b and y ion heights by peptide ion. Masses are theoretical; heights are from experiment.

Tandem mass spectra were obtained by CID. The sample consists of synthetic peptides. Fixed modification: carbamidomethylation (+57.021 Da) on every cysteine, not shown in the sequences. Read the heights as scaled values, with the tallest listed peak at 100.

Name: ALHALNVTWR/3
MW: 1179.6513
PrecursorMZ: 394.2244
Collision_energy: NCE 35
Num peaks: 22
175.119 2 y1
181.103 2 y2^2+
185.128 3 b2
197.116 1 b4^2+
231.627 21 y3^2+
253.658 1 b5^2+
281.161 12 y4^2+
310.679 12 b6^2+
322.187 2 b3
360.214 40 b7^2+
361.198 60 y2
393.224 1 b4
410.737 15 b8^2+
430.243 1 y7^2+
462.246 100 y3
498.772 2 y8^2+
503.777 1 b9^2+
506.309 6 b5
561.314 15 y4
620.352 23 b6
675.357 2 y5
719.420 10 b7

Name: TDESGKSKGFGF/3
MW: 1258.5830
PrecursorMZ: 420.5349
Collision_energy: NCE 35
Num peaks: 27
166.086 7 y1
217.082 20 b2
223.108 3 y2
278.150 1 y5^2+
309.640 1 b6^2+
321.666 1 y6^2+
346.124 5 b3
353.156 1 b7^2+
370.176 1 y3
427.198 1 y4
433.157 1 b4
445.714 1 b9^2+
457.740 20 y9^2+
490.178 1 b5
519.249 1 b10^2+
522.261 92 y10^2+
547.759 8 b11^2+
555.293 1 y5
579.775 100 y11^2+
618.273 1 b6
642.325 6 y6
705.305 1 b7
770.420 1 y7
827.441 1 y8
833.400 1 b8
890.421 1 b9
914.473 1 y9

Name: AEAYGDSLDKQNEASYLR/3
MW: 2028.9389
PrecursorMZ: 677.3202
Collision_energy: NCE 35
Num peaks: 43
201.087 4 b2
226.137 1 y3^2+
272.124 4 b3
288.203 1 y2
305.171 1 y5^2+
426.714 1 y7^2+
435.187 2 b4
451.266 3 y3
490.743 1 y8^2+
492.209 1 b5
525.741 1 b10^2+
538.298 9 y4
554.791 5 y9^2+
589.770 2 b11^2+
607.236 2 b6
609.336 17 y5
612.304 7 y10^2+
646.791 3 b12^2+
668.846 5 y11^2+
694.268 1 b7
711.313 14 b13^2+
712.362 9 y12^2+
738.378 7 y6
746.831 6 b14^2+
769.876 7 y13^2+
790.347 4 b15^2+
798.387 39 y14^2+
807.352 2 b8
852.421 4 y7
871.879 5 b16^2+
879.918 31 y15^2+
915.437 100 y16^2+
922.379 2 b9
928.421 2 b17^2+
979.958 1 y17^2+
980.480 1 y8
1050.474 1 b10
1108.575 1 y9
1178.532 1 b11
1223.601 1 y10
1292.575 1 b12
1336.686 1 y11
1421.618 1 b13

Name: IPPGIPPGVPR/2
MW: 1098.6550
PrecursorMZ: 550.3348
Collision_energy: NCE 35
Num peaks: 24
175.119 1 y1
211.144 9 b2
263.161 2 y5^2+
272.172 1 y2
308.197 1 b3
311.687 7 y6^2+
365.218 3 b4
368.229 1 y7^2+
371.240 1 y3
428.262 1 y4
445.266 24 y9^2+
478.302 39 b5
493.793 100 y10^2+
525.314 2 y5
575.355 1 b6
622.367 54 y6
672.408 2 b7
729.429 1 b8
735.451 2 y7
792.473 2 y8
828.498 1 b9
889.525 59 y9
925.551 1 b10
986.578 1 y10

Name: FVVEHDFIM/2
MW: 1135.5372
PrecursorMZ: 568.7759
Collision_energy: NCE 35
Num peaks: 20
247.144 10 b2
263.142 12 y2
346.213 1 b3
364.174 1 b6^2+
396.173 1 y6^2+
410.211 1 y3
437.708 4 b7^2+
445.707 2 y7^2+
475.255 2 b4
494.250 44 b8^2+
495.242 6 y8^2+
525.238 5 y4
612.314 3 b5
662.297 2 y5
727.341 3 b6
791.339 3 y6
874.409 32 b7
890.408 25 y7
987.493 100 b8
989.476 15 y8

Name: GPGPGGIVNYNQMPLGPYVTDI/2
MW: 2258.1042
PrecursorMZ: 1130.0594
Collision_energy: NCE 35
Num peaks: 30
348.177 1 y3
366.177 1 b5
423.199 1 b6
447.245 1 y4
536.283 1 b7
610.308 1 y5
635.351 7 b8
707.361 6 y6
749.394 2 b9
764.383 18 y7
877.467 1 y8
912.457 6 b10
974.519 100 y9
1026.500 2 b11
1105.560 15 y10
1154.559 7 b12
1233.618 3 y11
1285.599 84 b13
1347.661 10 y12
1382.652 1 b14
1495.736 29 b15
1510.725 3 y13
1552.758 9 b16
1624.768 8 y14
1649.810 1 b17
1723.836 2 y15
1812.874 2 b18
1836.920 1 y16
1893.942 1 y17
1911.942 2 b19

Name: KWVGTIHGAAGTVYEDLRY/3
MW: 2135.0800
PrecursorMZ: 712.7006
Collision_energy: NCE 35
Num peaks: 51
226.137 1 y3^2+
236.139 1 b4^2+
315.182 2 b2
338.182 4 y2
343.205 1 b6^2+
411.735 4 b7^2+
414.250 3 b3
429.703 3 y6^2+
440.245 8 b8^2+
451.266 54 y3
471.271 2 b4
475.764 15 b9^2+
479.237 2 y7^2+
511.283 24 b10^2+
529.761 4 y8^2+
539.793 16 b11^2+
558.272 2 y9^2+
566.293 14 y4
572.319 8 b5
590.317 32 b12^2+
629.309 1 y11^2+
639.851 31 b13^2+
685.403 20 b6
695.336 40 y5
721.383 5 b14^2+
726.349 9 y13^2+
782.891 4 y14^2+
785.904 10 b15^2+
822.462 13 b7
833.415 2 y15^2+
843.418 60 b16^2+
858.399 71 y6
861.926 8 y16^2+
879.484 1 b8
899.960 9 b17^2+
911.460 32 y17^2+
950.521 4 b9
957.468 23 y7
978.010 9 b18^2+
1004.500 100 y18^2+
1021.558 2 b10
1058.515 7 y8
1078.579 1 b11
1115.537 90 y9
1179.627 2 b12
1186.574 10 y10
1257.611 2 y11
1278.695 1 b13
1314.632 6 y12
1451.691 1 y13
1570.801 1 b15

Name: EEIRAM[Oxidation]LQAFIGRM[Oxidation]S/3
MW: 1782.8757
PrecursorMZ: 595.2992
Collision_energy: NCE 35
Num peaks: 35
205.097 1 y3^2+
253.085 3 y2
259.092 2 b2
290.150 9 y5^2+
300.161 1 b5^2+
363.684 14 y6^2+
372.177 1 b3
373.679 2 b6^2+
399.202 5 y7^2+
409.186 9 y3
430.221 4 b7^2+
463.232 7 y8^2+
466.208 100 y4
494.250 22 b8^2+
519.774 7 y9^2+
529.769 33 b9^2+
579.292 57 y5
599.315 1 b5
603.303 22 b10^2+
628.810 1 y11^2+
659.845 44 b11^2+
688.356 4 b12^2+
706.860 5 y12^2+
726.360 40 y6
746.350 3 b6
763.403 10 y13^2+
766.406 11 b13^2+
797.397 35 y7
839.924 3 b14^2+
859.434 5 b7
925.456 4 y8
987.493 5 b8
1038.540 1 y9
1058.530 6 b9
1205.598 3 b10

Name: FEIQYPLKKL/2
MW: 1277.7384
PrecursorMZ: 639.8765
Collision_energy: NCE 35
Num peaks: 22
260.197 21 y2
277.118 60 b2
381.250 1 y6^2+
388.292 12 y3
390.202 15 b3
445.279 6 y7^2+
501.376 4 y4
501.821 100 y8^2+
510.282 2 b8^2+
518.261 11 b4
566.342 12 y9^2+
574.329 34 b9^2+
598.429 60 y5
681.324 26 b5
761.492 55 y6
778.377 2 b6
889.551 26 y7
891.461 12 b7
1002.635 33 y8
1019.556 13 b8
1131.677 2 y9
1147.651 2 b9

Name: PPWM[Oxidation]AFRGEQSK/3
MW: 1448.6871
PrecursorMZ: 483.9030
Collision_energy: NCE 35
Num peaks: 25
147.113 2 y1
195.113 1 b2
234.145 2 y2
246.127 1 y4^2+
352.688 1 y6^2+
362.203 3 y3
381.192 1 b3
426.222 4 y7^2+
451.721 77 b7^2+
461.741 17 y8^2+
528.228 2 b4
535.258 7 y9^2+
544.753 8 b9^2+
548.267 3 y5
599.265 4 b5
608.782 15 b10^2+
628.298 22 y10^2+
652.298 22 b11^2+
676.824 100 y11^2+
704.369 1 y6
746.333 1 b6
851.437 1 y7
922.474 1 y8
1069.510 1 y9
1088.498 1 b9